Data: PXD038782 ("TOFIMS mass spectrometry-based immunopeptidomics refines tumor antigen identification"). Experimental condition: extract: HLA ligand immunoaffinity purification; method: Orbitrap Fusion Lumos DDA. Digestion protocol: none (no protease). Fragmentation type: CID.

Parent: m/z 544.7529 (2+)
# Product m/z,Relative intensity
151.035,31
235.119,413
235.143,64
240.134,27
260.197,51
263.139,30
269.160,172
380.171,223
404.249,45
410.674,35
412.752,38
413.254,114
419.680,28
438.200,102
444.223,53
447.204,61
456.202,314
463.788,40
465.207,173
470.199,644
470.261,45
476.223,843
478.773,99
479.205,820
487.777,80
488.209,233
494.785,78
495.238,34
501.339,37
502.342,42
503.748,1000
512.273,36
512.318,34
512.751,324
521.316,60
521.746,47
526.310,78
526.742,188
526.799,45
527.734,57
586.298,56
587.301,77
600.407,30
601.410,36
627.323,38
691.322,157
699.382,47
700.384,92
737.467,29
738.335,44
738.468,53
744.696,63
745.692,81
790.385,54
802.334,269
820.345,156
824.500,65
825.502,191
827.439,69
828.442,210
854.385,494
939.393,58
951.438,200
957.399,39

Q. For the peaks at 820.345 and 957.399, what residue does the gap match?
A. That is a gap of 137.054, so it matches histidine (H) (residue mass 137.059).

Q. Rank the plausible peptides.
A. HPYM(ox)FQHI [99%]

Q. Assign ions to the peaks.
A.
| m/z | ion |
|---|---|
| 476.223 | y7²⁺ |
| 479.205 | b7²⁺ |
| 470.199 | b7-H2O²⁺ |
| 854.385 | y6 |
| 235.119 | b2 |
| 512.751 | p-CH4SO²⁺ |
| 802.334 | b6-H2O |
| 380.171 | b3-H2O |
| 951.438 | y7 |
| 269.160 | y2 |
| 691.322 | y5 |
| 820.345 | b6 |
| 939.393 | b7-H2O |
| 790.385 | y6-CH4SO |
| 444.223 | y7-CH4SO²⁺ |
| 957.399 | b7 |
| 627.323 | y5-CH4SO |
| 410.674 | b6²⁺ |
Probable second peptide in the scan: VYSHVIQKL/2 at m/z 543.82, with y2 260.197, b2 263.139, y4 501.339, b5 586.298, y5 600.407, b6 699.382, y6 737.467, y7 824.500, b7 827.439